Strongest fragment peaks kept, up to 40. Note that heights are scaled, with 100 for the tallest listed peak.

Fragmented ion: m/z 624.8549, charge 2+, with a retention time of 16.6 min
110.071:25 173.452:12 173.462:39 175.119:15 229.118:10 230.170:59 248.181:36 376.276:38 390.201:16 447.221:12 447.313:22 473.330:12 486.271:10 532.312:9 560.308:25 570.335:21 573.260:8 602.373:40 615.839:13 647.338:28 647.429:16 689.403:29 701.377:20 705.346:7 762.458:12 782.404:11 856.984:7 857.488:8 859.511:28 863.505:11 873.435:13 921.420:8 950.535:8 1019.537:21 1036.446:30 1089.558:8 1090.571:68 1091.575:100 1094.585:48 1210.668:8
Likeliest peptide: (tmt)-C(cam)GLSPEK(tmt) (prob. 98%)
Elemental formula: C48[13C]8H95N11[15N]2O16S | Monoisotopic mass: 1247.6950 Da | Share of listed intensity explained: 33% | Bond coverage: 5 of 6 | Protein's organism: Homo sapiens | Observed mass: 1247.695 Da
Assignments:
376.276,y1
602.373,y3
689.403,y4
859.511,y6
390.201,b1
447.221,b2
560.308,b3
647.338,b4
873.435,b6
532.312,a3
230.170,cleaved tag

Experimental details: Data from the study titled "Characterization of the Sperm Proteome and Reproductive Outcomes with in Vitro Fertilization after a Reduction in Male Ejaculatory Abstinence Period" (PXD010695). The biological source of the sample is Homo sapiens. The sample: material: sperm from semen; clinical group: normal. The proteins had been digested by trypsin. Acquisition details: instrument Orbitrap Fusion, fragmentation HCD.